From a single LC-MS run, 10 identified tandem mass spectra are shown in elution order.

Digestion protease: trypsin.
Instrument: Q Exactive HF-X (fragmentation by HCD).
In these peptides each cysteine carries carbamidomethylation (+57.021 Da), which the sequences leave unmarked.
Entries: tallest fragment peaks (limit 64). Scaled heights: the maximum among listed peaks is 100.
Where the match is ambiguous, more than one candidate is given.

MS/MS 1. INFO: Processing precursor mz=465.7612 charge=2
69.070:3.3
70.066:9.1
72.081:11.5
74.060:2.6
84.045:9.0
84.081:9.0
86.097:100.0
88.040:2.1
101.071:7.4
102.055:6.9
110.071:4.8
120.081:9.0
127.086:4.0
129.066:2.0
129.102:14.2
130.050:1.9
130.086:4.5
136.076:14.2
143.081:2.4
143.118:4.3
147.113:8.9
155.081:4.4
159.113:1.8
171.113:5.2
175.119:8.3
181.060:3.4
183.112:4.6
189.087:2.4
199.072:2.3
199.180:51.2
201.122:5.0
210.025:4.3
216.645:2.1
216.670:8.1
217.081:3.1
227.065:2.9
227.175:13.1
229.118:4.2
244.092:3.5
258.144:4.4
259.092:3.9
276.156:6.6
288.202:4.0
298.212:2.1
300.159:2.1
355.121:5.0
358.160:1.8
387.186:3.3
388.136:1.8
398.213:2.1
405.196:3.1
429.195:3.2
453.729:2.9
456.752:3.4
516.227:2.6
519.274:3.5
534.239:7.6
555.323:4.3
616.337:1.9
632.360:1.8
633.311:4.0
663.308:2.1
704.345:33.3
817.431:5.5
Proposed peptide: IIAVEEEK 0.99
Share of listed intensity explained: 70% | Residues whose order the peaks leave open: none
Explained peaks: 72.08 (imm. V), 84.05 (imm. E-H2O), 84.08 (imm. K-NH3), 86.10 (imm. L/I), 102.06 (imm. E), 129.10 (y1-H2O), 130.09 (y1-NH3), 143.12 (int. AV-CO), 147.11 (y1), 171.11 (int. AV), 199.18 (a2), 201.12 (int. VE-CO), 227.18 (b2), 229.12 (int. VE), 258.14 (y2-H2O), 259.09 (int. EE), 276.16 (y2), 298.21 (b3), 358.16 (int. VEE), 387.19 (y3-H2O), 388.14 (int. EEE), 405.20 (y3), 429.20 (int. AVEE), 456.75 (parent-H2O²⁺), 516.23 (y4-H2O), 534.24 (y4), 633.31 (y5), 704.35 (y6), 817.43 (y7)

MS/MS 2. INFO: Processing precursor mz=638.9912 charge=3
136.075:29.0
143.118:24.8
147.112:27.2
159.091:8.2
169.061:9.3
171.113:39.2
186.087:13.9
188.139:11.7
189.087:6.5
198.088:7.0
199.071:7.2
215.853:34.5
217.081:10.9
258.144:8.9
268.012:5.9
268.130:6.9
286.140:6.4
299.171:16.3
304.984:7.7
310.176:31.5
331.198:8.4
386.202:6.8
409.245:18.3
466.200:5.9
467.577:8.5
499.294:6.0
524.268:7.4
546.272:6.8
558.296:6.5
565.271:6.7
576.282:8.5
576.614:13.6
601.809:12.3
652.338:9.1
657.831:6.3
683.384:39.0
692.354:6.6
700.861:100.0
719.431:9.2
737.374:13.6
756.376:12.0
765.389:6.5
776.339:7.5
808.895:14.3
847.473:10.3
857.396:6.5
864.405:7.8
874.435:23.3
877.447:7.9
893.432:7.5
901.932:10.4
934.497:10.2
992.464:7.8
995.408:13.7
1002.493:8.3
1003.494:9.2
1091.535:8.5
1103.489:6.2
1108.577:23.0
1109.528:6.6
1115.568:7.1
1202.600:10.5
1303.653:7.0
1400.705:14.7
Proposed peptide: LGQSEPTSLQHNVDVYK 0.99
Share of listed intensity explained: 61% | Residues whose order the peaks leave open: L1-G2, N12-V13
Explained peaks: 136.08 (imm. Y), 143.12 (a2), 147.11 (y1), 171.11 (b2), 186.09 (int. GQ), 189.09 (int. TS), 199.07 (int. SE-H2O), 217.08 (int. SE), 268.13 (int. PTS-H2O), 286.14 (int. PTS), 299.17 (b3), 310.18 (y2), 386.20 (b4), 409.25 (y3), 466.20 (int. HNVD), 524.27 (y4), 558.30 (y9²⁺), 601.81 (y10²⁺), 652.34 (y11²⁺), 692.35 (y12-NH3²⁺), 700.86 (y12²⁺), 737.37 (y6), 756.38 (y13-H2O²⁺), 765.39 (y13²⁺), 808.90 (y14²⁺), 864.41 (y15-NH3²⁺), 874.44 (y7), 1002.49 (y8), 1003.49 (y8 iso1), 1115.57 (y9), 1202.60 (y10), 1303.65 (y11), 1400.71 (y12)

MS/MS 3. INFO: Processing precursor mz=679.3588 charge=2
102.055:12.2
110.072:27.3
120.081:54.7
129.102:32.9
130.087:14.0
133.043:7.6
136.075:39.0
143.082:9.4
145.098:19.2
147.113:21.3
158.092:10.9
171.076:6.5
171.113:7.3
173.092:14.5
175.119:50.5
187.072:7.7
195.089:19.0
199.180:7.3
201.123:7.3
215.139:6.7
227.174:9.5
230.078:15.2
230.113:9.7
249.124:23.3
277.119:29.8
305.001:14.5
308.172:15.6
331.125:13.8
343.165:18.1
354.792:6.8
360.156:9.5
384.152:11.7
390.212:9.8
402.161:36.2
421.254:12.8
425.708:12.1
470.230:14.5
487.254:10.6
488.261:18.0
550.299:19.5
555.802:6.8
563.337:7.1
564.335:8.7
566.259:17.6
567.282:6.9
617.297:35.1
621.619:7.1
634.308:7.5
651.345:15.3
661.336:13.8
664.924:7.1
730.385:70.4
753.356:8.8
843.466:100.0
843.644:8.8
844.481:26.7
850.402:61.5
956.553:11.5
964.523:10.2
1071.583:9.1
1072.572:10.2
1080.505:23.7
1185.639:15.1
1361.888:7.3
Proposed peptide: ATNDILLEQNAR 0.99
Share of listed intensity explained: 36% | Residues whose order the peaks leave open: A1-T2, Q9-A11
Explained peaks: 102.06 (imm. E), 145.10 (a2), 158.09 (y1-NH3), 173.09 (b2), 175.12 (y1), 331.13 (int. TND), 384.15 (b4-H2O), 402.16 (b4), 488.26 (y4), 617.30 (y5), 730.39 (y6), 843.47 (y7), 956.55 (y8), 1071.58 (y9), 1185.64 (y10)

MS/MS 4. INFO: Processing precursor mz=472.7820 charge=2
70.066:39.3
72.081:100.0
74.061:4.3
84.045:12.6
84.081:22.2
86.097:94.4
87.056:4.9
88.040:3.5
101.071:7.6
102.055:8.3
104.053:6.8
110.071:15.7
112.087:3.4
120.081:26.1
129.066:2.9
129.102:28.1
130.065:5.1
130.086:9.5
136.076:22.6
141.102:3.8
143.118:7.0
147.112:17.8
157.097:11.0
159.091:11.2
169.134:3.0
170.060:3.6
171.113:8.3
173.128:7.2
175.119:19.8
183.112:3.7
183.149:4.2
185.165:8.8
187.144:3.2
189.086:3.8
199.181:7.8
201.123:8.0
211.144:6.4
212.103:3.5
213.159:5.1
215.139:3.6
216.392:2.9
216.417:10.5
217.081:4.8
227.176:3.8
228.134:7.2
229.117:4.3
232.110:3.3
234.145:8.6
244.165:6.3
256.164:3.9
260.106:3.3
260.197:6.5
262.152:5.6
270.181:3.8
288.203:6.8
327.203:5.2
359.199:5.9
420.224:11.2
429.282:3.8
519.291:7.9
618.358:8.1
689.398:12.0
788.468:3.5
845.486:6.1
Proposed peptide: VGVAVVWSK 0.99
Share of listed intensity explained: 39% | Residues whose order the peaks leave open: none
Explained peaks: 72.08 (imm. V), 84.08 (imm. K-NH3), 129.10 (a2), 130.09 (y1-NH3), 147.11 (y1), 157.10 (b2), 159.09 (imm. W), 228.13 (int. GVA), 234.15 (y2), 256.16 (b3), 270.18 (int. VAV), 327.20 (b4), 420.22 (y3), 519.29 (y4), 618.36 (y5), 689.40 (y6), 788.47 (y7), 845.49 (y8)

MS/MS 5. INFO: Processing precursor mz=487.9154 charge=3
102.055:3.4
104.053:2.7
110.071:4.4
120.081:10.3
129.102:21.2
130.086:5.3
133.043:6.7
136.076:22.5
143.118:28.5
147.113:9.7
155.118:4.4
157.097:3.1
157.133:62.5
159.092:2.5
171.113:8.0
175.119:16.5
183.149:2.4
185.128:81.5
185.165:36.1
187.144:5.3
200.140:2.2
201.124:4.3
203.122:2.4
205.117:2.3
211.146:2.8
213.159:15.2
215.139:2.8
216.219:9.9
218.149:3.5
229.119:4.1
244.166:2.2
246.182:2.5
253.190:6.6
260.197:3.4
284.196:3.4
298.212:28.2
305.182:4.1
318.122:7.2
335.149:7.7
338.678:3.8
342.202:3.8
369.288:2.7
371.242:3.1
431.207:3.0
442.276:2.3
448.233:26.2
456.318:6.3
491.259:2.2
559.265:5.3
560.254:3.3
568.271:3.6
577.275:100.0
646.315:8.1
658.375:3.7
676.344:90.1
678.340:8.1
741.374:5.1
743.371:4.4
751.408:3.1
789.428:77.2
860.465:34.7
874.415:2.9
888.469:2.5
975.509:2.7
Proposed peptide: AVGVCSHLFWSAK 0.90
Share of listed intensity explained: 16% | Residues whose order the peaks leave open: A1-V2, G3-V4, L8-F9
Explained peaks: 110.07 (imm. H), 120.08 (imm. F), 129.10 (y1-H2O), 130.09 (y1-NH3), 133.04 (imm. C(cam)), 143.12 (a2), 147.11 (y1), 159.09 (imm. W), 171.11 (b2), 200.14 (a3), 201.12 (y2-NH3), 218.15 (y2), 305.18 (y3), 491.26 (y4), 559.27 (y9-H2O²⁺), 568.27 (y9²⁺), 646.32 (y11²⁺), 751.41 (y6), 888.47 (y7), 975.51 (y8)

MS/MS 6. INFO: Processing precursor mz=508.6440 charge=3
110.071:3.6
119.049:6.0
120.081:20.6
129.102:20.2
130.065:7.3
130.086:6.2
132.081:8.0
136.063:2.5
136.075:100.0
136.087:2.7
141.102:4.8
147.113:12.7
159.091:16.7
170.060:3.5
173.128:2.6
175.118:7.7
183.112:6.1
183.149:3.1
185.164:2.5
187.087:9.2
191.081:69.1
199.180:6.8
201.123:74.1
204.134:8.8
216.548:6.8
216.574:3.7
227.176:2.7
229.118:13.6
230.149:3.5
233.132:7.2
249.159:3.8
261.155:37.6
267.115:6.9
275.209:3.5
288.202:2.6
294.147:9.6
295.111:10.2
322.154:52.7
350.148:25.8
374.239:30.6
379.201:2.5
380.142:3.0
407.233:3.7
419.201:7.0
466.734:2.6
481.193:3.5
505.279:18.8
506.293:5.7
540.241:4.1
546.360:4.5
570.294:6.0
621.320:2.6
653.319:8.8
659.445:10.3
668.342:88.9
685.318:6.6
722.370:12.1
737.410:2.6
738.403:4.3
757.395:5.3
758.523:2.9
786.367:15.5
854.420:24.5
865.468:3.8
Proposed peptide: LPAAGAGDLVLATVKK 0.90
Share of listed intensity explained: 9% | Residues whose order the peaks leave open: L1-D8, A12-V14
Explained peaks: 129.10 (y1-H2O), 130.09 (y1-NH3), 147.11 (y1), 183.15 (a2), 275.21 (y2), 546.36 (y5), 653.32 (b8), 659.45 (y6), 758.52 (y7), 865.47 (b10)

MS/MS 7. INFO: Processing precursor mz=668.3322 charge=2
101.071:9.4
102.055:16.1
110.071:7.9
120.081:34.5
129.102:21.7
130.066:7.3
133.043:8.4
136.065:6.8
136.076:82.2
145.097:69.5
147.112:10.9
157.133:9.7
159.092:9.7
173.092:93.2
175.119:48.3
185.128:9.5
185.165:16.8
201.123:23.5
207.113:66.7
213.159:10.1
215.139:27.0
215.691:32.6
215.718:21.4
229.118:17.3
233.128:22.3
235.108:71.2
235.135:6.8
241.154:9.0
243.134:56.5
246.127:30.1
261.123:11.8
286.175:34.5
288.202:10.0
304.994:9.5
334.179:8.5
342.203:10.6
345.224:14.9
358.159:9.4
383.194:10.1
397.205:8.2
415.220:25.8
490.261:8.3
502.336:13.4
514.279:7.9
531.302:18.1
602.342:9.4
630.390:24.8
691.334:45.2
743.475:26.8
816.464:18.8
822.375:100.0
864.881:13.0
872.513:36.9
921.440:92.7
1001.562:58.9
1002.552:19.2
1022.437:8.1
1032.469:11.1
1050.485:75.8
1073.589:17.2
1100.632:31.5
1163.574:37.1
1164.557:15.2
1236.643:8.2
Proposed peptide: TALEVMCWGLR 0.99
Share of listed intensity explained: 52% | Residues whose order the peaks leave open: T1-A2
Explained peaks: 102.06 (imm. E), 133.04 (imm. C(cam)), 145.10 (a2), 157.13 (int. AL-CO), 159.09 (imm. W), 173.09 (b2), 175.12 (y1), 185.13 (int. AL), 201.12 (int. EV-CO), 215.14 (int. LE-CO), 229.12 (int. EV), 243.13 (int. LE), 286.18 (b3), 288.20 (y2), 342.20 (int. LEV), 345.22 (y3), 397.21 (b4-H2O), 415.22 (b4), 514.28 (b5), 531.30 (y4), 691.33 (y5), 822.38 (y6), 921.44 (y7), 1032.47 (y8-H2O), 1050.49 (y8), 1163.57 (y9)

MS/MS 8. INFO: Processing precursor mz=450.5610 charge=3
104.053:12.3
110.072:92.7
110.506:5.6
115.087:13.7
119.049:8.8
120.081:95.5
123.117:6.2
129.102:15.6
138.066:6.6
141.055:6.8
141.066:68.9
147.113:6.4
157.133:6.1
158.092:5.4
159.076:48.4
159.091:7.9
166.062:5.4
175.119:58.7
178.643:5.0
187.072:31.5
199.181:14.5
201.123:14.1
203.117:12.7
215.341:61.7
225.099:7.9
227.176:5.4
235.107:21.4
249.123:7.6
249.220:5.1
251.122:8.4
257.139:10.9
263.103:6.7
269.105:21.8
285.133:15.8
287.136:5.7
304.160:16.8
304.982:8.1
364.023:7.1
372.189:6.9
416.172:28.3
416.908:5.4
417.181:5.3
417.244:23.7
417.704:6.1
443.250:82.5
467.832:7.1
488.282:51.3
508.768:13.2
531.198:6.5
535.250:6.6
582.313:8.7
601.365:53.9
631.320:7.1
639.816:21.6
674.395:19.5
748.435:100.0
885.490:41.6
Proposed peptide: ADFMHFLAIER 0.99
Share of listed intensity explained: 69% | Residues whose order the peaks leave open: none
Explained peaks: 104.05 (imm. M), 110.07 (imm. H), 120.08 (imm. F), 158.09 (y1-NH3), 159.08 (a2), 175.12 (y1), 187.07 (b2), 235.11 (int. DF-CO), 257.14 (int. HF-CO), 263.10 (int. DF), 269.11 (int. MH), 285.13 (int. HF), 287.14 (y2-NH3), 304.16 (y2), 416.17 (int. FMH), 417.24 (y3), 443.25 (y7²⁺), 488.28 (y4), 508.77 (y8²⁺), 531.20 (int. DFMH), 601.37 (y5), 639.82 (y10²⁺), 748.44 (y6), 885.49 (y7)

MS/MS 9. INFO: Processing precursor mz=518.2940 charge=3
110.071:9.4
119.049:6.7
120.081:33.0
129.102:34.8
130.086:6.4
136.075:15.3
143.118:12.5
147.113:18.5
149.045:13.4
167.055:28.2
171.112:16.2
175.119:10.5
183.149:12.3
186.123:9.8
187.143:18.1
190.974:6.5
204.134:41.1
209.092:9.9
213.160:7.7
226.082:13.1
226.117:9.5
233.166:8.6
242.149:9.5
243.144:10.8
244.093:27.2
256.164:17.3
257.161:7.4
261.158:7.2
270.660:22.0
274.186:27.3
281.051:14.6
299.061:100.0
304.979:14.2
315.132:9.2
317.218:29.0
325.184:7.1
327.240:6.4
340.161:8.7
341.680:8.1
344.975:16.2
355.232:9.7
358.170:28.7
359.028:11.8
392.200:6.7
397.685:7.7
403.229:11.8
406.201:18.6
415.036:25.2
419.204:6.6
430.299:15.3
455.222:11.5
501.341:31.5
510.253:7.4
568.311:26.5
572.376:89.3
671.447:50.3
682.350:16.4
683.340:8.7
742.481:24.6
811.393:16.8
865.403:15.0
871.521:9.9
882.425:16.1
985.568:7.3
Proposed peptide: NKDPINEAVAALLGK 0.99
Share of listed intensity explained: 59% | Residues whose order the peaks leave open: N1-K2
Explained peaks: 129.10 (y1-H2O), 130.09 (y1-NH3), 143.12 (int. AV-CO), 147.11 (y1), 171.11 (int. AV), 186.12 (y2-H2O), 204.13 (y2), 226.08 (int. NE-H2O), 226.12 (b2-NH3), 242.15 (int. AVA), 243.14 (b2), 244.09 (int. NE), 256.16 (int. AAL), 315.13 (int. NEA), 317.22 (y3), 325.18 (int. PIN), 340.16 (b3-H2O), 341.68 (b6²⁺), 355.23 (int. VAAL), 358.17 (b3), 397.69 (b7-NH3²⁺), 406.20 (b7²⁺), 430.30 (y4), 455.22 (b4), 501.34 (y5), 568.31 (b5), 572.38 (y6), 671.45 (y7), 682.35 (b6), 742.48 (y8), 811.39 (b7), 865.40 (b8-NH3), 871.52 (y9), 882.43 (b8), 985.57 (y10)

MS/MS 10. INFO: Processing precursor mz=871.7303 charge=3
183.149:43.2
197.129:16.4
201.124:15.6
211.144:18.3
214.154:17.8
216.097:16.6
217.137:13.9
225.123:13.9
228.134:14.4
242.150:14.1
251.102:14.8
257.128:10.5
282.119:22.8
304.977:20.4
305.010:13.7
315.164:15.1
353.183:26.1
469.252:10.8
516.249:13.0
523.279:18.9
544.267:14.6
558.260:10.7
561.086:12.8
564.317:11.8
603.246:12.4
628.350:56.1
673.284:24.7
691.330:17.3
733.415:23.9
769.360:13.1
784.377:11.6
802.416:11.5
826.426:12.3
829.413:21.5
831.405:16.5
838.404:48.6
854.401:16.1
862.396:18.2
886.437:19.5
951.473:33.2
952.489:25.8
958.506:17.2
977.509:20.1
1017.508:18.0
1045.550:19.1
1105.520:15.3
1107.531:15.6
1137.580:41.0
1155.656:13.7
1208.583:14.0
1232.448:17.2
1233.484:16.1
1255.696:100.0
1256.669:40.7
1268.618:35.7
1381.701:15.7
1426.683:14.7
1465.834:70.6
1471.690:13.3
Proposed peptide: SGHPTSCASM(ox)AEIMSVLFFHTMR 0.90
Share of listed intensity explained: 21% | Residues whose order the peaks leave open: S1-H3, P4-E12, S15-V16, H20-R23
Explained peaks: 282.12 (b3), 544.27 (y4), 673.28 (b13²⁺), 691.33 (y5), 838.40 (y6), 951.47 (y7), 1137.58 (y9), 1232.45 (b12), 1268.62 (y10), 1381.70 (y11)